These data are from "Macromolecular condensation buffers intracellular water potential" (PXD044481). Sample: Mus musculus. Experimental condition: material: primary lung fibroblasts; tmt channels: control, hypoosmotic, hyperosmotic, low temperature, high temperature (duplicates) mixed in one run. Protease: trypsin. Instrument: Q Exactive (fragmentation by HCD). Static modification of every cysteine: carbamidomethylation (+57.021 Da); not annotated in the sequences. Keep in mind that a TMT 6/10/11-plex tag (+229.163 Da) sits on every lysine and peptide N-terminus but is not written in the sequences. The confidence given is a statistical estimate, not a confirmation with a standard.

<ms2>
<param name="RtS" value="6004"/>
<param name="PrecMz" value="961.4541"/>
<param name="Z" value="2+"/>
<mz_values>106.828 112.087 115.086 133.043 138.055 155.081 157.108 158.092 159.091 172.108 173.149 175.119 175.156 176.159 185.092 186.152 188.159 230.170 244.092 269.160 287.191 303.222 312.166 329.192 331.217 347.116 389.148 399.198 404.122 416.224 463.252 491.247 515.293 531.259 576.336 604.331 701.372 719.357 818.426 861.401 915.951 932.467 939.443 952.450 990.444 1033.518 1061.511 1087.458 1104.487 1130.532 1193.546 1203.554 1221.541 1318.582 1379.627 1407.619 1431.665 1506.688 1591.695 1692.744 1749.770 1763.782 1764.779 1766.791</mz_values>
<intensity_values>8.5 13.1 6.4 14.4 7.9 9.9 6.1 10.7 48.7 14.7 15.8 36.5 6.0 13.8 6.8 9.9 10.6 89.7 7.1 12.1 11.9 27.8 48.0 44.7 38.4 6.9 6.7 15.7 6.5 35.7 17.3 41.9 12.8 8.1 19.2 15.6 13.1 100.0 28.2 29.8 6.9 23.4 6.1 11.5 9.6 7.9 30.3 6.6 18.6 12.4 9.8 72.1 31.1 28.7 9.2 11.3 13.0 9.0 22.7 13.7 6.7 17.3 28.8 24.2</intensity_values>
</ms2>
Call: TCIDVNECWVSPGR (secure, 99%)
Elemental formula: C78[13C]4H129N22[15N]O26S2; Share of listed intensity explained: 82%; Bond coverage: 12 of 13; Species: Mus musculus; Order taken from the database: P12-G13
Peak labels: immonium R-17 = 112.087; immonium C(cam) = 133.043; internal PG = 155.081; y1-18 = 157.108; y1-17 = 158.092; immonium W = 159.091; y1 = 175.119; internal SP = 185.092; cleaved tag = 230.170; internal NE = 244.092; a1 = 303.222; y3-17 = 312.166; y3 = 329.192; b1 = 331.217; internal CW = 347.116; internal CID = 389.148; y4-17 = 399.198; internal NEC = 404.122; y4 = 416.224; a2 = 463.252; b2 = 491.247; y5 = 515.293; a3 = 576.336; b3 = 604.331; y6 = 701.372; b4 = 719.357; b5 = 818.426; y7 = 861.401; b6 = 932.467; parent-18^2 = 952.450; y8 = 990.444; a7 = 1033.518; b7 = 1061.511; y9-17 = 1087.458; y9 = 1104.487; a8 = 1193.546; y10 = 1203.554; b8 = 1221.541; y11 = 1318.582; a9 = 1379.627; b9 = 1407.619; y12 = 1431.665; b10 = 1506.688; y13 = 1591.695